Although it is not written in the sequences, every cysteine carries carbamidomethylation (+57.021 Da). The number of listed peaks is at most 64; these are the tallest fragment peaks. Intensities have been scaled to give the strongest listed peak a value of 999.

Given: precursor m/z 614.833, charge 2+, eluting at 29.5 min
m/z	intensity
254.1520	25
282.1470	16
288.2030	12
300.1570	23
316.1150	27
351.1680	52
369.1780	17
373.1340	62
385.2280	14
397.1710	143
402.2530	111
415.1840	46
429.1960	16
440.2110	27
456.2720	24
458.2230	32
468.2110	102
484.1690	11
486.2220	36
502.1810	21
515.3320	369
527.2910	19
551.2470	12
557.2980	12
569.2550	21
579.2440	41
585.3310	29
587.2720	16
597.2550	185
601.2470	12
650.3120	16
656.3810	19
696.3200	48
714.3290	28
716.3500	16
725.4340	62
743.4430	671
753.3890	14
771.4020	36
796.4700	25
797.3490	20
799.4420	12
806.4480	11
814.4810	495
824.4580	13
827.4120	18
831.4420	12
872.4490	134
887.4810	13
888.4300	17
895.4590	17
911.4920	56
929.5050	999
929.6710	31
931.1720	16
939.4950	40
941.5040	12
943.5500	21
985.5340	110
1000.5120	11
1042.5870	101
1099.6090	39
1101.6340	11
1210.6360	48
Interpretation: EGIDAEVINLR
Confidence: very high, 99%
Modified residues: none; Chemical formula: C52H89N15O19; Calculated mass: 1227.6459 Da; Protein match: Pyruvate dehydrogenase E1 component subunit beta (AM587_10011938, W2HYE5); Taxon: Phytophthora nicotianae; Order taken from the database: E6-V7, L10-R11
Fragment assignments:
254.1520	25	?
282.1470	16	b(3)-H2O
288.2030	12	y(2)
300.1570	23	b(3)
316.1150	27	DAE internal
351.1680	52	?
369.1780	17	?
373.1340	62	?
385.2280	14	?
397.1710	143	b(4)-H2O
402.2530	111	y(3)
415.1840	46	b(4)
429.1960	16	IDAE internal
440.2110	27	?
456.2720	24	?
458.2230	32	a(5)
468.2110	102	b(5)-H2O
484.1690	11	?
486.2220	36	b(5)
502.1810	21	?
515.3320	369	y(4)
527.2910	19	?
551.2470	12	?
557.2980	12	?
569.2550	21	?
579.2440	41	?
585.3310	29	?
587.2720	16	?
597.2550	185	b(6)-H2O
601.2470	12	?
650.3120	16	?
656.3810	19	?
696.3200	48	b(7)-H2O
714.3290	28	b(7)
716.3500	16	?
725.4340	62	y(6)-H2O
743.4430	671	y(6)
753.3890	14	?
771.4020	36	?
796.4700	25	y(7)-H2O
797.3490	20	?
799.4420	12	?
806.4480	11	?
814.4810	495	y(7)
824.4580	13	?
827.4120	18	b(8)
831.4420	12	?
872.4490	134	?
887.4810	13	?
888.4300	17	?
895.4590	17	?
911.4920	56	y(8)-H2O
929.5050	999	y(8)
929.6710	31	?
931.1720	16	?
939.4950	40	?
941.5040	12	?
943.5500	21	?
985.5340	110	?
1000.5120	11	?
1042.5870	101	y(9)
1099.6090	39	y(10)
1101.6340	11	?
1210.6360	48	?

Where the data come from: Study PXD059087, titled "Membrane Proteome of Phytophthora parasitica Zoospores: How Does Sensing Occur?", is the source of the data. The sample analysed here came from Phytophthora nicotianae. Conditions of this sample: material: zoospore flagella membrane fraction; time: zoospore stage; medium: V8 liquid medium, then 2% water agar for 7 days, zoospores released in water; extract: membrane-enriched (Mem-PER), SDS-PAGE gel band in-gel tryptic digest. Digestion of the proteins employed trypsin. The spectra were recorded on timsTOF Pro.